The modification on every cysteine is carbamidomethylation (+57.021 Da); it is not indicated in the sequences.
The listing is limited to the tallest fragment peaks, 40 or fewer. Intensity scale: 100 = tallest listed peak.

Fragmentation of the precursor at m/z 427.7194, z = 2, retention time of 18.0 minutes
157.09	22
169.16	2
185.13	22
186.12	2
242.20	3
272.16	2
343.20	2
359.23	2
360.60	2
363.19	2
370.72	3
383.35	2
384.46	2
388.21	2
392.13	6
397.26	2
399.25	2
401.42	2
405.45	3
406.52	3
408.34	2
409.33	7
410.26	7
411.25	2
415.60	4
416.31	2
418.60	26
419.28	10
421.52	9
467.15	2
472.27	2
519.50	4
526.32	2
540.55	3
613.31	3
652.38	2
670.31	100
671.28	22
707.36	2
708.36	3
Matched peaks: y(3) = 397.26; y(4) = 526.32; y(5) = 613.31; y(6) = 670.31; b(2) = 185.13; b(3) = 242.20; b(7) = 708.36; y(6)-18 = 652.38; a(2) = 157.09; p-18^2+ = 418.60; y(6) isotope = 671.28
Peptide candidates:
1) ALGSESYK: almost certain
Elemental formula: C37H59N9O14
Calculated mass: 853.4181 Da
Intensity explained: 69%
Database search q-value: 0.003
Neutral mass: 853.424 Da
Peptide ends: one end was not made by the enzyme
Order not shown by the fragments: A1-L2, S6-Y7

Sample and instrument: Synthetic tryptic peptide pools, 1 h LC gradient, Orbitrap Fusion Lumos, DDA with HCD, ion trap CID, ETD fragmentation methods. Sample details: run type: standard; material: synthetic tryptic peptide pool. These are CID spectra. Expect fragment mass errors of up to 0.5 m/z. Source: synthetic peptides.